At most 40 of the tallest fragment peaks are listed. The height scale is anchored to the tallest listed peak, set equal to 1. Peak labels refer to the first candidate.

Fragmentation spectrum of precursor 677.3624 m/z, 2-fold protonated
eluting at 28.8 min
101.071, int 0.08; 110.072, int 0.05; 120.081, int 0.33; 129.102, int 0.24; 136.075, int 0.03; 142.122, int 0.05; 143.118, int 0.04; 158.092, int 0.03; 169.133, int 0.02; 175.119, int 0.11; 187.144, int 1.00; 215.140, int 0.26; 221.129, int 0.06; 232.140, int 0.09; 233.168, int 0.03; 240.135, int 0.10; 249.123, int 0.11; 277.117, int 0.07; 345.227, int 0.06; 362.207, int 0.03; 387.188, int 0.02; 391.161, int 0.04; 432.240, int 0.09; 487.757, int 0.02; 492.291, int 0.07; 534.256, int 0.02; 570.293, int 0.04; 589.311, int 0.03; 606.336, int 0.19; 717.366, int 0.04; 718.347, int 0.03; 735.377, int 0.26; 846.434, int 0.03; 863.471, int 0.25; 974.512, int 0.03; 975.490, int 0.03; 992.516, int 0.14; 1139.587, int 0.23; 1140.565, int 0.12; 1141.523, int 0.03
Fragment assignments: y1 +R 175.119, y2 +G 232.140, y3 +I 345.227, y4 +F 492.291, y5 +N 606.336, y6 +E 735.377, y7 +K 863.471, y7++ 432.240, y8 +E 992.516, y9 +F 1139.587, y9++ 570.293, b2 +TI 215.140, b3 +F 362.207, y1-NH3 158.092, y5-NH3 589.311, y6-H2O 717.366, y6-NH3 718.347, y8-H2O 974.512, y8-NH3 975.490, y8-H2O++ 487.757, a2 187.144, int FE-CO 249.123, int FE 277.117, int EKE 387.188, int ENF 391.161, int FEKE 534.256, imm(F) 120.081
Peptide: TIFEKENFIGR
Confidence: very high
Alternative assignments: none in contention
Elemental formula: C62H96N16O18
Precursor mass error: +1.0 ppm
Share of listed intensity explained: 80%
Backbone bonds with an ion: 9 of 10
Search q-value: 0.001
Observed mass: 1352.710 Da
Peptide ends: one end was not made by the enzyme

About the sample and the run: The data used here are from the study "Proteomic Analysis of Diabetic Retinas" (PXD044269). Sample organism: Mus musculus. Sample details: strain: C57BL/6J; material: retina; extract: global proteome (no glycan enrichment). The digest was prepared with trypsin. Instrument = LTQ Orbitrap Velos; fragmentation = HCD.